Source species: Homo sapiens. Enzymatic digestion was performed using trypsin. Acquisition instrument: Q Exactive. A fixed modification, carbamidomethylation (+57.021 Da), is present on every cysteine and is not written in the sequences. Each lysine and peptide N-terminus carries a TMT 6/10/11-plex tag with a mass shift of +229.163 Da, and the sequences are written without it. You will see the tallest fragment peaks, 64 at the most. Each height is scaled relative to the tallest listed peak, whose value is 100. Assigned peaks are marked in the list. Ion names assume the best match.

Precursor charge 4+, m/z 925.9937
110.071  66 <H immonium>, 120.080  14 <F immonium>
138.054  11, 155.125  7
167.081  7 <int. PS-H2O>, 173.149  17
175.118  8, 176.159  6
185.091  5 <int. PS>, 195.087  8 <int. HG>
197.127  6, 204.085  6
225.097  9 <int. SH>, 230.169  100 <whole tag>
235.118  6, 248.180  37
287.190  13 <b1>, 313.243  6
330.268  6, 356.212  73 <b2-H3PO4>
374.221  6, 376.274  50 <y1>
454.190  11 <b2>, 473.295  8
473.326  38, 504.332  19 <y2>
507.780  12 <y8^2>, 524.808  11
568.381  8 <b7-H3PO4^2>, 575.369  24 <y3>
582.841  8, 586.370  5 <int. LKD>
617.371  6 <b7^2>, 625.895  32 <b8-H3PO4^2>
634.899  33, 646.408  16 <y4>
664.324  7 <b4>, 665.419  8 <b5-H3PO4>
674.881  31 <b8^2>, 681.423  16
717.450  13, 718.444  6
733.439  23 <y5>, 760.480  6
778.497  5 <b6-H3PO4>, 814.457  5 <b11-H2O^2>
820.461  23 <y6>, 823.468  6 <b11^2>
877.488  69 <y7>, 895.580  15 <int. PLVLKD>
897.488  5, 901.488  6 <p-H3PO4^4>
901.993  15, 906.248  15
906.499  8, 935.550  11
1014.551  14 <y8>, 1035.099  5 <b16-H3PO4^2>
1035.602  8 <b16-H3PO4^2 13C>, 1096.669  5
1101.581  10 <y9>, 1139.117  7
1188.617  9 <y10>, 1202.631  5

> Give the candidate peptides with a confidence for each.
GS[Phospho]PLVLKDPSLFSSLSASSTSSHGSSAAQK, 0.99

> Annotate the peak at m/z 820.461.
That peak, m/z 820.461, is y6: the last 6 residues (SSAAQK), charge 1+.

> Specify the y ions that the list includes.
y1, y2, y3, y4, y5, y6, y7, y8, y9 and y10.

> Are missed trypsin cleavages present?
Yes, 1: after K7.

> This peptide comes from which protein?
Ankyrin repeat domain-containing protein 11 (ANKRD11, Q6UB99), residues 504 to 533.